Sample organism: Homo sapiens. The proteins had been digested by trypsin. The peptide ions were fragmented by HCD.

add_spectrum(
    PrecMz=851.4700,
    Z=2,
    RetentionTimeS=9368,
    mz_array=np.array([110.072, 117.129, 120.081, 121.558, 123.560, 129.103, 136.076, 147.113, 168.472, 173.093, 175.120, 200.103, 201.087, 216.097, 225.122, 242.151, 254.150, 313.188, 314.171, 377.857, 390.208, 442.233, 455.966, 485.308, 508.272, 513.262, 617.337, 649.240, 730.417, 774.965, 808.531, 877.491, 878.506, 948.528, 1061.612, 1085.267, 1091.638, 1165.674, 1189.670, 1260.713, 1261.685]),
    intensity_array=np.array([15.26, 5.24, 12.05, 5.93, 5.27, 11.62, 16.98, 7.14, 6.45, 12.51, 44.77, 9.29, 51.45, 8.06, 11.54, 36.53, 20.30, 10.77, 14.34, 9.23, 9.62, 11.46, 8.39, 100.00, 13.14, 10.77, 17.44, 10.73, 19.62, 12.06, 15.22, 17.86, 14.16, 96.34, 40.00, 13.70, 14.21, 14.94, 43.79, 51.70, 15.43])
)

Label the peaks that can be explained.
147.113 y1; 617.337 y5; 730.417 y6; 877.491 y7; 948.528 y8; 1061.612 y9; 1189.670 y10; 1260.713 y11; 201.087 b2; 314.171 b3; 442.233 b4; 513.262 b5; 129.103 y1-H2O; 173.093 a2; 200.103 int QA; 242.151 int LQ; 313.188 int LQA; 120.081 imm(F)

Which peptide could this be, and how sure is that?
AELQAQIAFLQGERK (prob. 99%)

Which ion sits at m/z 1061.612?
The peak at m/z 1061.612 is the ion y9, which here means the last 9 residues (IAFLQGERK), charge 1+.

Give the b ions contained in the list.
b2, b3, b4 and b5.